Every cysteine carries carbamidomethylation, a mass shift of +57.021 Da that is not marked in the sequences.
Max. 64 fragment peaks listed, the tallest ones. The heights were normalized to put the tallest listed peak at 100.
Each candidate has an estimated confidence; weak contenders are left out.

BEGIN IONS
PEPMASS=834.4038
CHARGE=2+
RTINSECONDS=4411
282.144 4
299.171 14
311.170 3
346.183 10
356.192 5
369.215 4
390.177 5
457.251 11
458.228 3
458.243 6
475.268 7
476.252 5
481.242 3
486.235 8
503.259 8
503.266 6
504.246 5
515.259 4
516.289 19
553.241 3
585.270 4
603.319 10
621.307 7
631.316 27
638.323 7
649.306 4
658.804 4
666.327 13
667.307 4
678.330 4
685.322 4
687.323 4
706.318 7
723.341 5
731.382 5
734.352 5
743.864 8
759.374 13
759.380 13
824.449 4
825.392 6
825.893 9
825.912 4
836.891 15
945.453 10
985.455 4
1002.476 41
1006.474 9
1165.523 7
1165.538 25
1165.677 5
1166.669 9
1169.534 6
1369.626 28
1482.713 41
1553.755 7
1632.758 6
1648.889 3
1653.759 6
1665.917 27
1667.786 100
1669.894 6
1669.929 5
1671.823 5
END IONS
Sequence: NAIGFYGWQS(+27.99)GLGNR
Probability correct: 90%
Other contenders: none in contention
Molecular formula: C75H106N22O22
Error: +4.7 ppm
Source protein: Capsid and scaffold protein (A0A6M4B771)
Position in protein: 192-206
Fragment ions: 1667.786 [precursor], 1482.713 [y13], 1002.476 [y9], 1369.626 [y12], 631.316 [y6], 1165.538 [y10], 516.289 [y5], 299.171 [b3], 759.374 [y7], 666.327 [b6], 945.453 [y8], 346.183 [y3], 825.893 [precursor-NH3^2+], 486.235 [b5-NH3], 503.259 [b5], 475.268 [a5], 706.318 [b7-NH3], 1553.755 [y14], 825.392 [precursor-H2O^2+], 723.341 [b7], 356.192 [b4], 685.322 [y12^2+], 985.455 [y9-NH3], 282.144 [b3-NH3], 481.242 [internal-IGFY]

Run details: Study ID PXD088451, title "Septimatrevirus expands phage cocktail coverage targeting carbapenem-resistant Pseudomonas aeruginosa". Protease for the digest: trypsin. Recorded on timsTOF HT.